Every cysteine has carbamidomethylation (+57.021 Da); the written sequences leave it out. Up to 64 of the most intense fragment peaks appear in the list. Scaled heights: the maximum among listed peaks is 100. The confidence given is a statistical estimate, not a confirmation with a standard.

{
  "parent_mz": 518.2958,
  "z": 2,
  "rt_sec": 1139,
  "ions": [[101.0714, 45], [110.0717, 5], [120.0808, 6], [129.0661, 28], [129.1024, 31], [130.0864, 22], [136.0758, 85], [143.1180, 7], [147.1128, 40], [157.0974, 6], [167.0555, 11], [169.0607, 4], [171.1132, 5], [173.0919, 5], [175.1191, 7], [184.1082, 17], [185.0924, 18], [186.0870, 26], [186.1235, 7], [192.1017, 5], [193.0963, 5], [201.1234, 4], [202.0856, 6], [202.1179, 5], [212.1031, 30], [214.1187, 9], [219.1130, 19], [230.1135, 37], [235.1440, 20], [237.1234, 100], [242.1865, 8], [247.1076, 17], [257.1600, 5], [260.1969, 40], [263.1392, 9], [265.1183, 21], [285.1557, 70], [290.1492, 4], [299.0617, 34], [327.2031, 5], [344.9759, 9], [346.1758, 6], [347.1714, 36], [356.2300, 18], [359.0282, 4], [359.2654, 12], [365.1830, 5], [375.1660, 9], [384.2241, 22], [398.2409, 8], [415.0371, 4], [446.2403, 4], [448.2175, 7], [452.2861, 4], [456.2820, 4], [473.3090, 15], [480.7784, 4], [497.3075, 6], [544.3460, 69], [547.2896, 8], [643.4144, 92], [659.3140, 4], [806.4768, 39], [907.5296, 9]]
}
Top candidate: GATYVANVLK
Probability correct: 99%
Close rivals: nothing close
Formula: C47H78N12O14
Theoretical neutral mass: 1034.5760 Da
Error: +1.0 ppm
Cleavages seen: 8 of 9
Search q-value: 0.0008
Protein: Scinderin (PAL_GLEAN10021783, L5KNQ4)
Observed mass: 1034.577 Da
Order taken from the database: G1-A2
Fragment annotation:
101.0714 → a_2
129.0661 → b_2
129.1024 → y_1-H2O
130.0864 → y_1-NH3
136.0758 → imm(Y)
143.1180 → int(VA-CO)
147.1128 → y_1
171.1132 → int(VA)
173.0919 → int(AT)
186.0870 → int(AN)
186.1235 → int(NV-CO)
202.1179 → a_3
212.1031 → b_3-H2O
214.1187 → int(NV)
230.1135 → b_3
235.1440 → int(YV-CO)
237.1234 → int(TY-CO)
242.1865 → y_2-H2O
247.1076 → int(TY-H2O)
260.1969 → y_2
263.1392 → int(YV)
265.1183 → int(TY)
285.1557 → int(VAN)
327.2031 → int(NVL)
359.2654 → y_3
375.1660 → b_4-H2O
384.2241 → int(VANV)
398.2409 → int(ANVL)
448.2175 → int(YVAN)
456.2820 → y_4-NH3
473.3090 → y_4
480.7784 → y_9-H2O 2+
544.3460 → y_5
643.4144 → y_6
659.3140 → b_7-H2O
806.4768 → y_7
907.5296 → y_8

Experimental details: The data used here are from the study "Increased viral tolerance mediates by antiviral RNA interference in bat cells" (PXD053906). Source organism: Pteropus alecto. The study asks whether bat cells use antiviral RNA interference and how Dicer and pattern-recognition receptors such as RIG-I engage viral double-stranded RNA. Bat kidney cells (PaKi) were infected with Sindbis virus, and dsRNA-bound proteins were pulled down with the J2 anti-dsRNA antibody or control IgG, in triplicate, for proteomic comparison. Conditions of this sample: strain: PaKi (bat kidney cell line); material: cell lysate immunoprecipitate; treatment: Sindbis virus (SINV-GFP) infection; dose: MOI 0.5; time: 24 h post infection; extract: J2 anti-dsRNA antibody pull-down. Peptides were produced with trypsin as the protease. Setup: Q Exactive HF, HCD.